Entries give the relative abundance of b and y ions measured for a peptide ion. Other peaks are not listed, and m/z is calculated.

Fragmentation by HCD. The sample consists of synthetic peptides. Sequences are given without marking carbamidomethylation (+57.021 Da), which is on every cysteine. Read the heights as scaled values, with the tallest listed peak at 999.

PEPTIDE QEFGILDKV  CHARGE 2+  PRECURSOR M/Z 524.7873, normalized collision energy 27
118.086 84 y1
246.181 277 y2
258.108 281 b2
294.192 14 y5++
361.208 339 y3
396.237 280 y7++
405.177 69 b3
462.198 23 b4
466.248 162 b8++
474.292 999 y4
575.282 62 b5
587.376 171 y5
644.398 553 y6
688.366 33 b6
791.466 579 y7
803.393 47 b7
920.509 67 y8
931.488 22 b8

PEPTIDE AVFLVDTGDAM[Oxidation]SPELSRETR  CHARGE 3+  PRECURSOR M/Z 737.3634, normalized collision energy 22
171.113 252 b2
175.119 4 y1
276.167 35 y2
318.181 694 b3
324.675 3 y5++
381.217 4 y6++
431.265 539 b4
494.265 17 y8++
530.334 225 b5
537.781 27 y9++
611.298 22 y10++
645.361 40 b6
646.817 93 y11++
648.342 7 y5
704.330 74 y12++
732.841 320 y13++
746.408 45 b7
761.426 3 y6
783.365 275 y14++
803.430 8 b8
840.878 999 y15++
890.413 854 y16++
918.457 4 b9
946.955 267 y17++
989.494 7 b10
1020.489 249 y18++

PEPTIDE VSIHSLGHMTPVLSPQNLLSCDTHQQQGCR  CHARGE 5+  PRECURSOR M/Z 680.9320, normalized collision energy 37
175.119 350 y1
187.108 79 b2
335.150 112 y2
392.171 430 y3
416.227 308 b8++
437.251 152 b4
457.206 349 y7++
481.747 162 b9++
507.730 299 y8++
520.230 390 y4
524.283 206 b5
532.271 693 b10++
565.244 126 y9++
580.798 398 b11++
630.332 545 b12++
637.367 115 b6
645.259 189 y10++
648.288 609 y5
686.874 182 b13++
688.775 999 y11++
694.388 173 b7
730.390 165 b14++
745.317 687 y12++
776.347 943 y6
778.916 56 b15++
796.400 77 b22+++
801.859 101 y13++
831.447 354 b8
842.946 62 b16++
858.881 119 y14++
913.406 472 y7
962.488 200 b9
1014.453 283 y8
1063.535 473 b10
1129.480 171 y9
1259.656 151 b12
1289.511 131 y10
1372.741 72 b13
1376.543 247 y11
1459.773 51 b14
1489.627 106 y12

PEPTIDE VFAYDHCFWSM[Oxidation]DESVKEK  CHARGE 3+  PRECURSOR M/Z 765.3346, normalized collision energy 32
147.113 216 y1
247.144 999 b2
276.155 261 y2
318.181 265 b3
404.250 483 y3
503.319 142 y4
534.747 101 y9++
590.351 262 y5
596.271 54 b5
627.787 71 y10++
719.393 346 y6
733.330 94 b6
834.420 403 y7
849.866 165 y13++
893.361 175 b7
1024.430 360 y16++
1040.429 99 b8
1068.488 317 y9
1254.567 86 y10

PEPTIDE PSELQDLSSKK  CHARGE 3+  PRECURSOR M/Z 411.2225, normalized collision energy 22
147.113 94 y1
185.092 63 b2
225.140 61 y4++
275.208 31 y2
281.682 364 y5++
314.135 98 b3
339.195 94 y6++
362.240 128 y3
403.224 37 y7++
427.219 283 b4
449.272 999 y4
459.766 67 y8++
524.288 147 y9++
555.277 97 b5
562.356 198 y5
567.804 592 y10++
670.304 758 b6
677.383 290 y6
783.388 21 b7
805.441 22 y7
918.525 14 y8

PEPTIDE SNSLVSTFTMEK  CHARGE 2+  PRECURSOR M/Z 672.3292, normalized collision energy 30
147.113 164 y1
202.082 422 b2
276.155 70 y2
289.114 347 b3
402.198 110 b4
407.196 111 y3
501.267 25 b5
508.244 139 y4
655.312 157 y5
756.360 153 y6
843.392 999 y7
942.460 798 y8
1055.544 196 y9
1142.576 241 y10

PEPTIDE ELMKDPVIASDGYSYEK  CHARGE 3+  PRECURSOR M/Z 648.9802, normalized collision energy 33
147.113 149 y1
243.134 168 b2
276.155 138 y2
357.678 65 b6++
374.174 46 b3
407.212 24 b7++
439.219 232 y3
463.754 22 b8++
474.701 16 y8++
499.273 12 b9++
502.269 58 b4
526.251 452 y4
566.761 14 y10++
600.302 131 b11++
617.296 360 b5
689.314 159 y5
714.349 209 b6
722.336 10 y13++
746.336 726 y6
813.417 999 b7
851.903 25 y15++
861.362 486 y7
926.502 196 b8
948.395 928 y8
997.539 52 b9
1019.432 800 y9
1132.516 242 y10
1328.637 23 y12

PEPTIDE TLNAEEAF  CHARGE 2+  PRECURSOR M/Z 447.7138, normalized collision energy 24
166.086 999 y1
215.139 88 b2
237.123 191 y2
329.182 59 b3
366.166 12 y3
400.219 65 b4
529.262 67 b5
658.304 160 b6
729.341 109 b7

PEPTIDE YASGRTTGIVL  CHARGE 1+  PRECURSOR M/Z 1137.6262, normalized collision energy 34
235.108 161 b2
322.140 154 b3
535.262 999 b5
636.310 163 b6
737.358 202 b7
794.379 236 b8
816.494 171 y8
903.526 149 y9
907.463 408 b9
974.563 142 y10
1006.532 787 b10

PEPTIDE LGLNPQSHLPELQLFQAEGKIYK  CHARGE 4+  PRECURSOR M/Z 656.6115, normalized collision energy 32
147.113 299 y1
171.113 626 b2
284.197 275 b3
310.176 302 y2
398.240 251 b4
423.260 143 y3
468.761 110 y8++
542.295 278 y9++
555.307 107 y14+++
593.814 417 b11++
598.837 244 y10++
608.377 297 y5
623.351 176 b6
650.356 295 b12++
662.867 79 y11++
714.386 396 b13++
719.409 214 y12++
737.419 410 y6
742.735 713 y19+++
780.750 145 y20+++
808.456 999 y7
818.444 94 y21+++
832.456 571 y14++
837.452 241 y22+++
847.442 269 b8
936.515 614 y8
960.526 167 b9
1001.044 140 y17++
1083.583 579 y9
1113.599 231 y19++
1186.621 114 b11
1196.667 284 y10
1324.726 132 y11

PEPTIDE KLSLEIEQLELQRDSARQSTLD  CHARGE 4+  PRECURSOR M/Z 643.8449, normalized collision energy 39
134.045 935 y1
242.186 273 b2
247.129 386 y2
329.218 110 b3
442.302 188 b4
571.345 631 b5
574.786 65 y10++
630.317 97 y16+++
638.816 60 y11++
684.429 464 b6
695.358 554 y12++
759.879 999 y13++
790.405 77 y7
813.472 271 b7
816.421 714 y14++
877.437 194 y8
880.450 326 y15++
941.530 153 b8
944.972 109 y16++
992.464 84 y9